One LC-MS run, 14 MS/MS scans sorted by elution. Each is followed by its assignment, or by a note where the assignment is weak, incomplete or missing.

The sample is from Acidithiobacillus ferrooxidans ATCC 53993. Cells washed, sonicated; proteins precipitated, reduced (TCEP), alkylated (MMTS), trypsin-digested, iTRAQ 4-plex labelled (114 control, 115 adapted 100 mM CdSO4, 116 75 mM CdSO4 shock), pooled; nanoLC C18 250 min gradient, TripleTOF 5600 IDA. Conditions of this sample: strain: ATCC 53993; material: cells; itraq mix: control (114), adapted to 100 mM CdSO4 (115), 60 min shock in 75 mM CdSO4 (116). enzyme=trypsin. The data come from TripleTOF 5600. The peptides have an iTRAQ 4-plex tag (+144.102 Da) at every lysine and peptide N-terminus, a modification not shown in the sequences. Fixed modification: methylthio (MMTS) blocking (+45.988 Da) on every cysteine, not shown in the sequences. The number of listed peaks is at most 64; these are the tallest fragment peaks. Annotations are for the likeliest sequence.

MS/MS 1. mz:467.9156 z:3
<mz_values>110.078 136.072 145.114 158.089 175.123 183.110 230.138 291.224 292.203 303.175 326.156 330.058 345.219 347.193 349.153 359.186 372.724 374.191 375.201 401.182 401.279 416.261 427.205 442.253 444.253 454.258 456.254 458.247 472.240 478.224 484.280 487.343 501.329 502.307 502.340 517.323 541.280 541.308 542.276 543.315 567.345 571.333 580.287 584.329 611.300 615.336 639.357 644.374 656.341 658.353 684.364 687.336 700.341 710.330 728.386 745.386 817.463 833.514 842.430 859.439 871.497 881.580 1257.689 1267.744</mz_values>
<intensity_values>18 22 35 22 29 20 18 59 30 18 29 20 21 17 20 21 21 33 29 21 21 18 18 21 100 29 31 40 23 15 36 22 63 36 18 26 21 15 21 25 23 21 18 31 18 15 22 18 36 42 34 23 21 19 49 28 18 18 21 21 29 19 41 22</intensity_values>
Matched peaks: 501.33 y4; 859.44 y8; 444.25 b3; 658.35 b5; 656.34 y6-NH3; 416.26 a3
Possible peptides:
1. VAEVDAGDGRLR (0.45)

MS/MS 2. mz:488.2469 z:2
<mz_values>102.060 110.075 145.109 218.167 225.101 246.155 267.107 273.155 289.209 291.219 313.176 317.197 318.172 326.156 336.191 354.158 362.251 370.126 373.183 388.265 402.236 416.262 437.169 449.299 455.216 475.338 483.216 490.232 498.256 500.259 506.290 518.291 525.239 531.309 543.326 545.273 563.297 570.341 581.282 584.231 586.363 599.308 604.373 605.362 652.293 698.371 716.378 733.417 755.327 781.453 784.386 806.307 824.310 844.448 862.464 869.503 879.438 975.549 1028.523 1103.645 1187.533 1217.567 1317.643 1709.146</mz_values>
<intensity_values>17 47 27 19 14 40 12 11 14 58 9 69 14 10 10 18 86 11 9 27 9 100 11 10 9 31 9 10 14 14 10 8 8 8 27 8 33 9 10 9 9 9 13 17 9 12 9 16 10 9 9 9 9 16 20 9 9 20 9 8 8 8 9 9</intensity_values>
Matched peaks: no ion series assigned
Possible peptides: no reliable match

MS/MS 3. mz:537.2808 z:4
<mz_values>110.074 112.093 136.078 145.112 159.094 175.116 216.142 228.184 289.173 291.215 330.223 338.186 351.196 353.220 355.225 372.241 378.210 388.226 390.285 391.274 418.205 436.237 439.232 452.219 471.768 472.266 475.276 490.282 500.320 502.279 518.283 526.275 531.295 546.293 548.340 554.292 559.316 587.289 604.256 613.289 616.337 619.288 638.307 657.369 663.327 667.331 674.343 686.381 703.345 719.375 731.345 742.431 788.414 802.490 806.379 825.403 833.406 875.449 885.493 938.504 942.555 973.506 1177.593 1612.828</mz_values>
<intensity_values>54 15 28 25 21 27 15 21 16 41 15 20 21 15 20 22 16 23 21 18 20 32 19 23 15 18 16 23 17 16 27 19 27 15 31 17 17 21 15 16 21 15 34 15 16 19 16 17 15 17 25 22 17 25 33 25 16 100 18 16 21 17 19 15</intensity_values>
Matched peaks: 175.12 y1; 531.30 y5; 436.24 y8(2+); 587.29 b5
Possible peptides:
1. EQGGAFTLIDVRSPGEVAR (0.30)
2. SGTREFFERLSGDQTK (0.15)
More than one sequence is compatible with the scan.

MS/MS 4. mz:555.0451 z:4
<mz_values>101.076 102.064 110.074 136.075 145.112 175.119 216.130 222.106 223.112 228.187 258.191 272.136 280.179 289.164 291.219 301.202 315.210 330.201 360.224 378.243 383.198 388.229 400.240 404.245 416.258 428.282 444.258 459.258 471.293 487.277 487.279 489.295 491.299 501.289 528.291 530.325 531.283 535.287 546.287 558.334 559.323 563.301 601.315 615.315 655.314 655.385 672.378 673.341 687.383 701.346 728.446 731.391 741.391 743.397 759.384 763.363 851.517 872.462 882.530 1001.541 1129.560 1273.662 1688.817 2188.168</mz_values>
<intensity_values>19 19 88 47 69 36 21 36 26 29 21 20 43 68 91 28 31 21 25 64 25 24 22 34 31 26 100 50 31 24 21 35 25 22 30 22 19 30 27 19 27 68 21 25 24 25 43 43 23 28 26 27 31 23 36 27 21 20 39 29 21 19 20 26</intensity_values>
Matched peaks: no ion series assigned
Possible peptides: unidentified

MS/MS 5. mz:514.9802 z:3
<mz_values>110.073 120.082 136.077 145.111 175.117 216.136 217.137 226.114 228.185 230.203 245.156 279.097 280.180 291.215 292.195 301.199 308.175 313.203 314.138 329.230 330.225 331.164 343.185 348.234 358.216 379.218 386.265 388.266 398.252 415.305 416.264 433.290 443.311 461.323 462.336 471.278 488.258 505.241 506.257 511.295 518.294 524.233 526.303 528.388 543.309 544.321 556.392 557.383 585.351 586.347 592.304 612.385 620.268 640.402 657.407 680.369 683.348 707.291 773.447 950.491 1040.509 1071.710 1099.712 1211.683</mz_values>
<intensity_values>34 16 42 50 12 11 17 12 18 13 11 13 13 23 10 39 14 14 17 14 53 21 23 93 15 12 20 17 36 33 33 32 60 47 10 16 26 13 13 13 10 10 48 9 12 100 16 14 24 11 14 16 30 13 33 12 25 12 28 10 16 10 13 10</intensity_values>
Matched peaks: 331.16 y3; 329.23 b2; 416.26 b3; 544.32 b4; 657.41 b5; 1099.71 b8; 314.14 y3-NH3; 398.25 b3-H2O; 388.27 a3; 1071.71 a8; 443.31 internal-IGK; 556.39 internal-LIGK; 145.11 tag ion
Possible peptides:
1. LASQLIGKLPQS (0.65)

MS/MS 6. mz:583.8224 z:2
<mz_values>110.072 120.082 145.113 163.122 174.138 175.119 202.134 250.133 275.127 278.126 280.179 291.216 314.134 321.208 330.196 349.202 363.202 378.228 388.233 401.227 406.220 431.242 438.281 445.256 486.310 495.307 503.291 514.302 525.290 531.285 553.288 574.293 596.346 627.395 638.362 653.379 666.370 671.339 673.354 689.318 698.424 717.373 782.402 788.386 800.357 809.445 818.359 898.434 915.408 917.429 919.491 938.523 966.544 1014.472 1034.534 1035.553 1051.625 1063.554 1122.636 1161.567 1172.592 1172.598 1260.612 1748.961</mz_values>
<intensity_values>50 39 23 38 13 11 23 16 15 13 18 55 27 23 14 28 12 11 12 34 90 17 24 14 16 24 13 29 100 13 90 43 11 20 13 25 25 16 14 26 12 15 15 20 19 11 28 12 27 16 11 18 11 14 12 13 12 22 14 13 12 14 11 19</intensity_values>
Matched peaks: no ion series assigned
Possible peptides: unknown

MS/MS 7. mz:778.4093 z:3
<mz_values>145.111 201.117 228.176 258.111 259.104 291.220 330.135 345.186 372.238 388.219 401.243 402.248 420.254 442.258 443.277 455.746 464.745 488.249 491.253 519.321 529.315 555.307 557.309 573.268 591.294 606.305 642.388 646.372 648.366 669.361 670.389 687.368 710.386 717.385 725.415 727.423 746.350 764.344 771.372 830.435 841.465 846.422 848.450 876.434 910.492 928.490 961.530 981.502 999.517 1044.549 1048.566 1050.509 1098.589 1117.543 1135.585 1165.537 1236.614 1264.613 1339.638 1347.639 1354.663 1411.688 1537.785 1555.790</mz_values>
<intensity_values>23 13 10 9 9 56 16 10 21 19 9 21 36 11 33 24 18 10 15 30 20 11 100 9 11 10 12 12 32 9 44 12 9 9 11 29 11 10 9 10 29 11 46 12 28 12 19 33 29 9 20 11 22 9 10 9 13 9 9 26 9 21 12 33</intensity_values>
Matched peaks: no ion series assigned
Possible peptides: no reliable match

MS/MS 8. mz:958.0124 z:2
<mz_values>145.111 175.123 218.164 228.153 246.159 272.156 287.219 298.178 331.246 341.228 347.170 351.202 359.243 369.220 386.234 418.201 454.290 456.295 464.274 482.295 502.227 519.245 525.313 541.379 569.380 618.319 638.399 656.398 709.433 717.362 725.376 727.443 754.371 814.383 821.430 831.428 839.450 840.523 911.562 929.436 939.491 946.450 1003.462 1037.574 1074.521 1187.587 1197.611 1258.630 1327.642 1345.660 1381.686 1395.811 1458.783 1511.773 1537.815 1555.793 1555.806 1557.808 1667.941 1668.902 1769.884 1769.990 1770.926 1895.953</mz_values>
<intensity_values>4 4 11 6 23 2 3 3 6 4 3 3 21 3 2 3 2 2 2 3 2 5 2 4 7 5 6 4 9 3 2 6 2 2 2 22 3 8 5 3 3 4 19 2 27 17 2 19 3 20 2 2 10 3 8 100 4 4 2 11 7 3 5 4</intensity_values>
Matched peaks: no ion series assigned
Possible peptides: no reliable match
Seems to contain ions of: TIPLSALAGDNVVTAGDR (2+, m/z 957.51): 347.17 y3; 359.24 b2; 456.30 b3; 569.38 b4; 618.32 y6; 727.44 b6; 831.43 y8; 911.56 b8; 1074.52 y11; 1258.63 y13; 1555.81 y16; 1668.90 y17

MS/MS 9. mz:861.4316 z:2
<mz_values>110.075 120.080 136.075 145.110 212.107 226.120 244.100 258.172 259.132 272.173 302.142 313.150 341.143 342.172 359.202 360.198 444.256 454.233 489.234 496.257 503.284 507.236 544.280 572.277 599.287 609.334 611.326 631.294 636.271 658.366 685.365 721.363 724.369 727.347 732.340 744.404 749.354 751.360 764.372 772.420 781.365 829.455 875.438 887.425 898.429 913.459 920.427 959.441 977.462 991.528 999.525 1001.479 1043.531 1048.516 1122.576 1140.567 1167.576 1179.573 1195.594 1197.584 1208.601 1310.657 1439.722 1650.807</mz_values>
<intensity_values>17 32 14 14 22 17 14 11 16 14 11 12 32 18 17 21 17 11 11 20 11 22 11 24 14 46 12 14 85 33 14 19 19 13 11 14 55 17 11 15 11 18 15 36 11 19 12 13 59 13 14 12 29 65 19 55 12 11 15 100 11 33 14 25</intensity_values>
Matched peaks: no ion series assigned
Possible peptides: unknown

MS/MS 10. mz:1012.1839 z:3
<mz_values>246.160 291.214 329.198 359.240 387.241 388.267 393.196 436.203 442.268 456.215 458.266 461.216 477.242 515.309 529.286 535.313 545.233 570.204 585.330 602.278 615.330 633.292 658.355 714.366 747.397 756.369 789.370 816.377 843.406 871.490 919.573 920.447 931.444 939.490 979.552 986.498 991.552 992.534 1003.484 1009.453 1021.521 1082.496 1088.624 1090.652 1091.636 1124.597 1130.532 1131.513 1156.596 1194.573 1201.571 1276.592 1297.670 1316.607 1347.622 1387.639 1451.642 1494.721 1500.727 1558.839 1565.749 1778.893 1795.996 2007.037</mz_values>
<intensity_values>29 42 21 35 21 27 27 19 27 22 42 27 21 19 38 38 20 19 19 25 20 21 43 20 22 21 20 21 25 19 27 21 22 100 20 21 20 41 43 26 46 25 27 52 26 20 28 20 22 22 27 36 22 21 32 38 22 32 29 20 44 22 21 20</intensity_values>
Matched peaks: no ion series assigned
Possible peptides: unidentified

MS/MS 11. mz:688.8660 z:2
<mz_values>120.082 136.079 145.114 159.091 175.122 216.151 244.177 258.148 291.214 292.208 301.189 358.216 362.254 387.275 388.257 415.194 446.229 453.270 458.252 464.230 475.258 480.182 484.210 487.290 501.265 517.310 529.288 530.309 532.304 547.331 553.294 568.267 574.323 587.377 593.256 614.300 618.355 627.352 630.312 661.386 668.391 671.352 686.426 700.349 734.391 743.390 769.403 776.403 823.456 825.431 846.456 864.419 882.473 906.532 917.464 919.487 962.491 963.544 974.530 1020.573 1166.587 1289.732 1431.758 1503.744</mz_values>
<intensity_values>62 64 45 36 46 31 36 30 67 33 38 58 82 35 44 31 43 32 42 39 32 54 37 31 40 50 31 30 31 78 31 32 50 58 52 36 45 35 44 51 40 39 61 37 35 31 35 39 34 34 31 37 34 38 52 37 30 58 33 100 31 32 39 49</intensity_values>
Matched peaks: no ion series assigned
Possible peptides: unidentified

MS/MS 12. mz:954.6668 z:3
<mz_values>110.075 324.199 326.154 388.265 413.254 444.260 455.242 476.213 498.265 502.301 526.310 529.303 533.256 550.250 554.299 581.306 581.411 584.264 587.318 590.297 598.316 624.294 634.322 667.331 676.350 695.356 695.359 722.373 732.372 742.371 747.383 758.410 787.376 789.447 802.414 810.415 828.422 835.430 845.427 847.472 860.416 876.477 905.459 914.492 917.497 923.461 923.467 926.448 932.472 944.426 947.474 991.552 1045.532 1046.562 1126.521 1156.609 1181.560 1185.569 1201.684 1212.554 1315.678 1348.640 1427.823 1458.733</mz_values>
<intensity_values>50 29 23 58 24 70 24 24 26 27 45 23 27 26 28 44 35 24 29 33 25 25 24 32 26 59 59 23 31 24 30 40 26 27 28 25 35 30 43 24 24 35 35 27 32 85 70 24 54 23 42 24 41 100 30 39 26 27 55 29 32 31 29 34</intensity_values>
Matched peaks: no ion series assigned
Possible peptides: unknown

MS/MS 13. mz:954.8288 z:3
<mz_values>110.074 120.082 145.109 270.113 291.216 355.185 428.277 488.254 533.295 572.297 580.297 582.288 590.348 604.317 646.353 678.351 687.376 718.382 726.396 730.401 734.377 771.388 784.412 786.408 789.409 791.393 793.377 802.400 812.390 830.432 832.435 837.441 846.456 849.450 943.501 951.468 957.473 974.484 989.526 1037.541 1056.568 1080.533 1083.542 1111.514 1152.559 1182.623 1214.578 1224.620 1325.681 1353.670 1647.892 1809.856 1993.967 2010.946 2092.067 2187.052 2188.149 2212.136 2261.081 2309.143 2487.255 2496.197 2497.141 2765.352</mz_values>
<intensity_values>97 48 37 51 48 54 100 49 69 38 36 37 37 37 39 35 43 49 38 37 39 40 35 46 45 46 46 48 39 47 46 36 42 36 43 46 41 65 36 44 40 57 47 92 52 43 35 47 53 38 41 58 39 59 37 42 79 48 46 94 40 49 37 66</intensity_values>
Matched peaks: no ion series assigned
Possible peptides: no reliable match

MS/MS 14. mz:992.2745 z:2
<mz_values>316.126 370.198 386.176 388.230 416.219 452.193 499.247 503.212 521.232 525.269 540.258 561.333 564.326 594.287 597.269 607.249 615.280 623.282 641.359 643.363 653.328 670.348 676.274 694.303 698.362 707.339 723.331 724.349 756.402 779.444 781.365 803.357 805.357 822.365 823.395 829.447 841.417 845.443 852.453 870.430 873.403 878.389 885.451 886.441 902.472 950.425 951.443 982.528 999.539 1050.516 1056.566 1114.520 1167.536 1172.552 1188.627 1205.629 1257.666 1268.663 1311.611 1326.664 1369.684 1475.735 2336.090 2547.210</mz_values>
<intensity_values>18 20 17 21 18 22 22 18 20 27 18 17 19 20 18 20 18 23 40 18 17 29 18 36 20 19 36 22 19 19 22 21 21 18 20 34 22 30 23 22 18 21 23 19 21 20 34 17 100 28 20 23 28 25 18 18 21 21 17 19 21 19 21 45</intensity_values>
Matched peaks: no ion series assigned
Possible peptides: no confident match